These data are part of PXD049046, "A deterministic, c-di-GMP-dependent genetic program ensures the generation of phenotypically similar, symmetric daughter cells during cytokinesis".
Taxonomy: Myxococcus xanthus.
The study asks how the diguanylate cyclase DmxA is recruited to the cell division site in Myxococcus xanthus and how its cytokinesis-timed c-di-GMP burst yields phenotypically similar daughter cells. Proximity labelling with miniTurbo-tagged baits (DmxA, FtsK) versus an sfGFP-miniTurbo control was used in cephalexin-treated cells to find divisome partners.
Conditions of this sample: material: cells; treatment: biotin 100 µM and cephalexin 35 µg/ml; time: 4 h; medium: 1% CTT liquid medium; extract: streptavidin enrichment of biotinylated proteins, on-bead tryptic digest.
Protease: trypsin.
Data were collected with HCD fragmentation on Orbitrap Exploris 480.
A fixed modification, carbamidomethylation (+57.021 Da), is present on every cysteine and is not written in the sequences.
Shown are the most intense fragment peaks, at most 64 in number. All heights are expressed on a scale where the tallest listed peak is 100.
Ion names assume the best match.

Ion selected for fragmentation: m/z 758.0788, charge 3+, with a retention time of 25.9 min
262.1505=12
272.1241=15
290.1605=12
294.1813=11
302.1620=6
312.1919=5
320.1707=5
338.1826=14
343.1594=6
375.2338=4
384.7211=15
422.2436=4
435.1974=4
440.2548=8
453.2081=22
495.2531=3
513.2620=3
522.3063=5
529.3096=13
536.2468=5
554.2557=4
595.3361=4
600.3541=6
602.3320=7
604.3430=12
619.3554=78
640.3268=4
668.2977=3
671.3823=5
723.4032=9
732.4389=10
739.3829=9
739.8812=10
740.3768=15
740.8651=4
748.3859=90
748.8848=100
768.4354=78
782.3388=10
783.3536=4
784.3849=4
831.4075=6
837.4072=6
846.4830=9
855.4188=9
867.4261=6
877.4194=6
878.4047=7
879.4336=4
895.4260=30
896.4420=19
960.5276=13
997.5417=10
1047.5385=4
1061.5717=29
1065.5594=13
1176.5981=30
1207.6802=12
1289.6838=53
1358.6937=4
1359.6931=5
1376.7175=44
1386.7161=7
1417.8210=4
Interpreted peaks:
529.3096  y5
671.3823  y7 +AA
768.4354  y8 +P
384.7211  y8^2+
997.5417  y10 +TQ
1207.6802  y12 +PL
604.3430  y12^2+
1417.8210  y14 +PI
272.1241  b3 +AEA
343.1594  b4 +A
640.3268  b7 +PVT
784.3849  b9 +GS
855.4188  b10 +A
1065.5594  b12 +PI
595.3361  y12-H2O^2+
837.4072  b10-H2O
1047.5385  b12-H2O
294.1813  int. PLT-H2O
312.1919  int. PLT
Possible peptides:
- AEAAPVTGSAPIPLTQPAAPSGLR (confidence 99%)
Modified residues: none
Formula: C100H166N28O32
Theoretical neutral mass: 2271.2223 Da
Mass error: -3.4 ppm
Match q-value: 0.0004
From protein: non-specific serine/threonine protein kinase (pkn1, Q1D3L4)
Position in protein: 322-345
Taxon: Myxococcus xanthus
Peptide ends: one end was not made by the enzyme
Order taken from the database: A1-A3, P5-T7, G8-S9, P11-I12, P13-L14, T15-Q16, P20-R24